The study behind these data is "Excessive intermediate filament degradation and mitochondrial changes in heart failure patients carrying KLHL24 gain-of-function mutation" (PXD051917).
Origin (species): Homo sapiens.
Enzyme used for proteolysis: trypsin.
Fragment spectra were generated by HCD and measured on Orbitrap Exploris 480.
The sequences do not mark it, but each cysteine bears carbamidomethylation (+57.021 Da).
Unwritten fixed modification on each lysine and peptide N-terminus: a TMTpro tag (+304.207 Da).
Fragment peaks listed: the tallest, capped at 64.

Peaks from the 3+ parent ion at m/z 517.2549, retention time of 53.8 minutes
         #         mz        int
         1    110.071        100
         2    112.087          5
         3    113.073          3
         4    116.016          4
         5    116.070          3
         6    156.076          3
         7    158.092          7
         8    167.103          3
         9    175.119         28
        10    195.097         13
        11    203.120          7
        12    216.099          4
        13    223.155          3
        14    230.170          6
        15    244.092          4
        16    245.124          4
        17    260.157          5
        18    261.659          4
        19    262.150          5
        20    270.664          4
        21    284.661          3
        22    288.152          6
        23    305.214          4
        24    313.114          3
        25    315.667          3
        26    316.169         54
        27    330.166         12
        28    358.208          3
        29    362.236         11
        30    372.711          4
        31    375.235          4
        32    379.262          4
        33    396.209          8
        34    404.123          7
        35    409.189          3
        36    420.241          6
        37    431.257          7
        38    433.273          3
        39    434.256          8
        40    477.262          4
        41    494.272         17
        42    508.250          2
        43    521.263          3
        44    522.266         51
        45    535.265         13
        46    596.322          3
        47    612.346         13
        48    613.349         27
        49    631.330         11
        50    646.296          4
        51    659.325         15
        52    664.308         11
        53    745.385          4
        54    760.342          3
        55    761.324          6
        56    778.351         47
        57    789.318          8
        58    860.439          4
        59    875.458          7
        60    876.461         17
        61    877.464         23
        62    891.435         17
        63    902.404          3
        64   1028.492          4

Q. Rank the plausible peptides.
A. GCHINECLSR
Certainty: firm, 99%

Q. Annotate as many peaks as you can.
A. imm(H) at 110.071 | b2 at 522.266 | y6 at 778.351 | y1 at 175.119 | a2 at 494.272 | y7 at 891.435 | b3 at 659.325 | y4 at 535.265 | b3++ at 330.166 | b1 at 362.236 | a3 at 631.330 | y5 at 664.308 | int. NEC at 404.123 | y1-NH3 at 158.092 | y6-NH3 at 761.324 | y2 at 262.150 | imm(R-NH3) at 112.087 | int. NE-CO at 216.099 | y8 at 1028.492 | y2-NH3 at 245.124 | tag ion at 305.214 | int. NE at 244.092 | y3 at 375.235 | y5-H2O at 646.296 | y6-H2O at 760.342 | y3-NH3 at 358.208 | b6++ at 508.250

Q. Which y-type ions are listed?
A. y1, y2, y3, y4, y5, y6, y7 and y8.

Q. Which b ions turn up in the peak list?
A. b1, b2, b3 and b6.